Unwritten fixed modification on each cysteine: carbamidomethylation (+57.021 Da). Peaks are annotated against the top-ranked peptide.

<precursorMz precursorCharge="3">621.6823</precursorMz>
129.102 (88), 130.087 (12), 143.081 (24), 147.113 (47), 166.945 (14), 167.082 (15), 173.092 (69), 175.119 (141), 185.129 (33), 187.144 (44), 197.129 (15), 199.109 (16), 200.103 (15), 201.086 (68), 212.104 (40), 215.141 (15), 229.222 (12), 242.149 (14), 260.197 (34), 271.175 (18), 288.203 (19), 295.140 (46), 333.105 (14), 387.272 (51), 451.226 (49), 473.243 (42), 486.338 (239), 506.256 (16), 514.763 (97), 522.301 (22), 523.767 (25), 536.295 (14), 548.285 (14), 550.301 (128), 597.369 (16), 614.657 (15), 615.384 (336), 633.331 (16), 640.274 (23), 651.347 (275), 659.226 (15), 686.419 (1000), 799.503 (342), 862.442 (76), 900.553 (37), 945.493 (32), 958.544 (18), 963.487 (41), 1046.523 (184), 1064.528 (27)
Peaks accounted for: 175.119 y1 +R, 288.203 y2 +L, 387.272 y3 +V, 486.338 y4 +V, 615.384 y5 +E, 686.419 y6 +A, 799.503 y7 +I, 900.553 y8 +T, 201.086 b2 +AE, 451.226 b4 +IH, 550.301 b5 +V, 651.347 b6 +T, 862.442 b8 +PN, 963.487 b9 +T, 1064.528 b10 +T, 271.175 y2-NH3, 597.369 y5-H2O, 633.331 b6-H2O, 473.243 b9-H2O^2, 1046.523 b10-H2O, 523.767 b10-H2O^2, 173.092 a2, 522.301 a5, 185.129 internal-IA, 187.144 internal-TI-CO, 197.129 internal-TI-H2O, 199.109 internal-TP, 212.104 internal-PN, 215.141 internal-TI
Interpretation: AEIHVTPNTTIAEVVLR
Confidence: high, 99%
Modified residues: none | Protein: Uncharacterized protein (NVIE_003980, A0A060HLY3)

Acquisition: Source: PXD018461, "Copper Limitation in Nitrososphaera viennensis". Biological source: Nitrososphaera viennensis EN76. Experimental condition: strain: EN76; material: cells; treatment: copper limitation (TETA chelator); time: 13 days; extract: TRIzol protein extract. Enzyme: trypsin. Recorded on Q Exactive Plus. Fragments with a clear isotope pattern were recalculated as singly charged ions.